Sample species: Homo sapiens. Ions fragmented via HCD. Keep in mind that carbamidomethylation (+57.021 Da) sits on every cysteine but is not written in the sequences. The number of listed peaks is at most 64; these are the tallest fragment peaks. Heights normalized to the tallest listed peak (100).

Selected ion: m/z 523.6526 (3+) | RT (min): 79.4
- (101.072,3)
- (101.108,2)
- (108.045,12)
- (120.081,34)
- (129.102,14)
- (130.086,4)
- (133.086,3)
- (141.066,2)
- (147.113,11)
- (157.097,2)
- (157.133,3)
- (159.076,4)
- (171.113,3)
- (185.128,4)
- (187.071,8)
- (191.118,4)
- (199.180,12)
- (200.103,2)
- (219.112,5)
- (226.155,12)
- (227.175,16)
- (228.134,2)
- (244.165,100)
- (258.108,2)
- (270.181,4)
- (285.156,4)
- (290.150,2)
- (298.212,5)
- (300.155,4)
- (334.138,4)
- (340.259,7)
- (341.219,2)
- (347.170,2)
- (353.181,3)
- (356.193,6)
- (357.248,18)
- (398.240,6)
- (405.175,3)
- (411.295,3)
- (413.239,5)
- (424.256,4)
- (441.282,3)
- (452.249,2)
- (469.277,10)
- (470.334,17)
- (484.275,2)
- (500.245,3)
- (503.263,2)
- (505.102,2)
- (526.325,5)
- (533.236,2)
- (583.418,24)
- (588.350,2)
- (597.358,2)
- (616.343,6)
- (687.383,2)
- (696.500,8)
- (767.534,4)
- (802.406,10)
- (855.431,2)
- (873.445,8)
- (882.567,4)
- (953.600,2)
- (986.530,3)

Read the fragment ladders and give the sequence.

Taking the precursor at m/z 523.6526 with its charge of 3+, we get a neutral mass of 1567.936 Da.

y-ion ladder, read starting at the C-terminus, from H2O plus a proton (19.018):
y1 147.113: +128.095 = K
y2 244.165: +97.052 = P
y3 357.248: +113.083 = L/I
y4 470.334: +113.086 = L/I
y5 583.418: +113.084 = L/I
y6 696.500: +113.082 = L/I
y7 767.534: +71.034 = A
y8 882.567: +115.033 = D
y9 953.600: +71.033 = A
MH+ - last y ion: 615.34 = residues left unassigned

Beginning at a proton (1.007), read the b ions from the N-terminus:
b2 171.113: +170.106 = a mass that would fit A + V, or G + L/I
b3 270.181: +99.068 = V
b4 398.240: +128.059 = Q
b5 469.277: +71.037 = A
b6 616.343: +147.066 = F
b7 687.383: +71.040 = A
b8 802.406: +115.023 = D
b9 873.445: +71.039 = A
b10 986.530: +113.085 = L/I

Combined: [gap 170.106]VQAFADALLLLPK. These steps give only the mass of each gap. L = Leu or Ile.

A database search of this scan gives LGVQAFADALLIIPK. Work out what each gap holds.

170.106: LG, 170.106 by calculation
Its calculated mass is 1567.934 Da, and the precursor gives 1567.936.

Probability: 99%
Annotation:
- 101.07: imm. Q
- 101.11: imm. K
- 120.08: imm. F
- 129.10: y1-H2O+
- 130.09: y1-NH3+
- 147.11: y1+
- 157.10: int(GV)
- 157.13: int(AL-CO)
- 159.08: int(AD-CO)
- 171.11: b2+
- 185.13: int(AL)
- 187.07: int(AD)
- 191.12: int(AF-CO)
- 199.18: int(LL-CO)
- 200.10: int(QA)
- 219.11: int(AF)
- 226.16: y2-H2O+
- 227.18: int(LL)
- 228.13: int(VQ)
- 244.17: y2+
- 258.11: int(ADA)
- 270.18: b3+
- 285.16: int(GVQ)
- 290.15: int(AFA)
- 298.21: int(ALL)
- 300.16: int(DAL)
- 334.14: int(FAD)
- 340.26: int(LLI)
- 347.17: int(QAF)
- 356.19: int(GVQA)
- 357.25: y3+
- 398.24: b4+
- 405.18: int(AFAD)
- 411.30: int(ALLI)
- 413.24: int(DALL)
- 441.28: a5+
- 452.25: b5-NH3+
- 469.28: b5+
- 470.33: y4+
- 583.42: y5+
- 588.35: a6+
- 616.34: b6+
- 687.38: b7+
- 696.50: y6+
- 767.53: y7+
- 802.41: b8+
- 855.43: b9-H2O+
- 873.45: b9+
- 882.57: y8+
- 953.60: y9+
- 986.53: b10+